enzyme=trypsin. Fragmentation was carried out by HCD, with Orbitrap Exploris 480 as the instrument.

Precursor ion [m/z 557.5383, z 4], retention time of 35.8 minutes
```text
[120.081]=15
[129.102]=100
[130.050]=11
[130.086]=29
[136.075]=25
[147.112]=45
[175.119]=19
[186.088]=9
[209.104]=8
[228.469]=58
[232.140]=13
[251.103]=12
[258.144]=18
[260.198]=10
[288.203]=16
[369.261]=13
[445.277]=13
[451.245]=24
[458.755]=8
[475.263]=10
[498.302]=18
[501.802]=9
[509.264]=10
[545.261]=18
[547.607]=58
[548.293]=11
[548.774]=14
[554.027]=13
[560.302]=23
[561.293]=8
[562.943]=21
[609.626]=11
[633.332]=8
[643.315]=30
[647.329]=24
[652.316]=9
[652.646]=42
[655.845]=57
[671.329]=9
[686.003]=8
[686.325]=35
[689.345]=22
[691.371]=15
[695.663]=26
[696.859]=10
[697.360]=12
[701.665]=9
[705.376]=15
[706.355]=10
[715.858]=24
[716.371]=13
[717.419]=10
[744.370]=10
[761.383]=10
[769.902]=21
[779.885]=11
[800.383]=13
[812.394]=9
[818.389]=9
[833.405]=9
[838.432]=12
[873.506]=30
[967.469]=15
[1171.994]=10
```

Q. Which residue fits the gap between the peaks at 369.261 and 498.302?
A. The gap comes to 129.041. The residue that fits is glutamate (E), residue mass 129.043.

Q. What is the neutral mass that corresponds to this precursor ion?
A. By the relation M = (m/z − 1.00728) × 4, M is 2226.124 Da.

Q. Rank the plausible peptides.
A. RIVENGQERVEVEEDGQLK
Certainty: confident

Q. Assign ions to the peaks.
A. y1 = 147.11, y2 = 260.20, y4 = 445.28, y5 = 560.30, y6 = 689.35, y7 = 818.39, y12²⁺ = 715.86, y13²⁺ = 779.89, b3 = 369.26, b4 = 498.30, b11²⁺ = 655.85, b12²⁺ = 705.38, b13²⁺ = 769.90, y1-H2O = 129.10, y1-NH3 = 130.09, y6-H2O = 671.33, y7-H2O = 800.38, b11-NH3²⁺ = 647.33, b12-NH3²⁺ = 696.86, b13-NH3²⁺ = 761.38, b12-NH3²⁺ isotope = 697.36

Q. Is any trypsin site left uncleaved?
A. 2 missed, following R1 and R9.

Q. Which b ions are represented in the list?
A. b3, b4, b11, b12 and b13.

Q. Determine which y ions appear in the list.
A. y1, y2, y4, y5, y6, y7, y12 and y13.

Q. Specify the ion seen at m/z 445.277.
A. What appears at m/z 445.277 is y4, namely the last 4 residues (GQLK), charge 1+.